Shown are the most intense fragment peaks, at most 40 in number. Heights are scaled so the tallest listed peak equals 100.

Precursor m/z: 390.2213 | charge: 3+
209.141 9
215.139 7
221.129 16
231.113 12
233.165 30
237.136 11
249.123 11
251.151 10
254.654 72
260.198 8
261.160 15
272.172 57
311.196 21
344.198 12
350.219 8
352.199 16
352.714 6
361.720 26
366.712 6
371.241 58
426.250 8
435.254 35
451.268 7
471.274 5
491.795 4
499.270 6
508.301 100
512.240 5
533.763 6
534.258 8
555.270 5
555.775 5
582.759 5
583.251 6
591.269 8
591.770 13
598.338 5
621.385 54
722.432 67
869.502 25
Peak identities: y_2 = 272.172; y_3 = 371.241; y_4 = 508.301; y_4++ = 254.654; y_5 = 621.385; y_5++ = 311.196; y_6 = 722.432; y_6++ = 361.720; y_7 = 869.502; y_7++ = 435.254; y_8++ = 491.795; y_6-H2O++ = 352.714; y_7-H2O++ = 426.250; int. HV-CO = 209.141; int. TL = 215.139; int. FT-CO = 221.129; int. FT-H2O = 231.113; int. IF-CO = 233.165; int. HV = 237.136; int. FT = 249.123; int. LH = 251.151; int. IF = 261.160; int. LHV = 350.219; int. TLH = 352.199; int. TLHV = 451.268; int. FTLH = 499.270
Candidates, best first:
#1 GEIFTLHVPR - 0.99
Mods: none; Molecular formula: C54H85N15O14; Mass error: +1.7 ppm; Intensity explained: 88%; Cleavages seen: 7 of 9; Protein's organism: Galleria mellonella; Order not shown by the fragments: G1-E2, P9-R10

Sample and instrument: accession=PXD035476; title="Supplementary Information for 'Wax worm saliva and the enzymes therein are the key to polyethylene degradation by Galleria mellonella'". The sample was sourced from Galleria mellonella. Sample conditions: material: saliva; time: larva; medium: beeswax. Proteolysis: trypsin. Spectra were acquired on Q Exactive HF.